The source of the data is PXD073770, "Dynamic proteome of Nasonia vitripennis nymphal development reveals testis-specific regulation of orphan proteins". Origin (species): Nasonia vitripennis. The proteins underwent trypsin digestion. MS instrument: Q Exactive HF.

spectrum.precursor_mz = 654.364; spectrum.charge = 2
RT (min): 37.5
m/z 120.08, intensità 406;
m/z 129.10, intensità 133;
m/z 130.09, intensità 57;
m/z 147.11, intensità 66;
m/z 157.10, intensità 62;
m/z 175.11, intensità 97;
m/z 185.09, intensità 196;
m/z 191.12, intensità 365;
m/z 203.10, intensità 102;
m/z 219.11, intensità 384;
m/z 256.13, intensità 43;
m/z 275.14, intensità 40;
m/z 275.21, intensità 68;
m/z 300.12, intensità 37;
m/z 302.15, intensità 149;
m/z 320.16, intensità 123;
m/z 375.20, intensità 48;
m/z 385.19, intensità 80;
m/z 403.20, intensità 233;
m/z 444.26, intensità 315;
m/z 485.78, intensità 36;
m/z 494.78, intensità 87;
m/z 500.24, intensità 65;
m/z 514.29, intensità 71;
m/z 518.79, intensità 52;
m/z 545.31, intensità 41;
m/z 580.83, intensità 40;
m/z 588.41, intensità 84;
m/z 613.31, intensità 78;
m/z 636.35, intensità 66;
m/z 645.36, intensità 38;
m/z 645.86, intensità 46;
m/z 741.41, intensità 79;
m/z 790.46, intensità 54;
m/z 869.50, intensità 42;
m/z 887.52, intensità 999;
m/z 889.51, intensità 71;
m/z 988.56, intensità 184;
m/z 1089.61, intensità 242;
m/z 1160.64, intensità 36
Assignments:
ion	m/z
imm. F	120.08
y1-H2O	129.10
y1-NH3	130.09
y1	147.11
internal-PS-CO	157.10
internal-TT-CO	175.11
internal-PS	185.09
a2	191.12
internal-TT	203.10
b2	219.11
y2	275.21
internal-PSD	300.12
b3-H2O	302.15
b3	320.16
b4-H2O	403.20
y8++	444.26
y9-H2O++	485.78
y9++	494.78
internal-PSDSL	500.24
y10++	545.31
y11++	580.83
y5	588.41
internal-PSDSLL	613.31
p-H2O++	645.36
p-H2O++ M+1	645.86
y7	790.46
y8-H2O	869.50
y8	887.52
y9	988.56
y10	1089.61
Best hit: FATTPSDSLLKK
Confidence: almost certain, 99%
Elemental formula: C59H98N14O19
Monoisotopic mass: 1306.7133 Da
Intensity explained: 89%
Bonds covered: 8 of 11
Observed mass: 1306.713 Da
Residues whose order the peaks leave open: S6-D7, S8-L10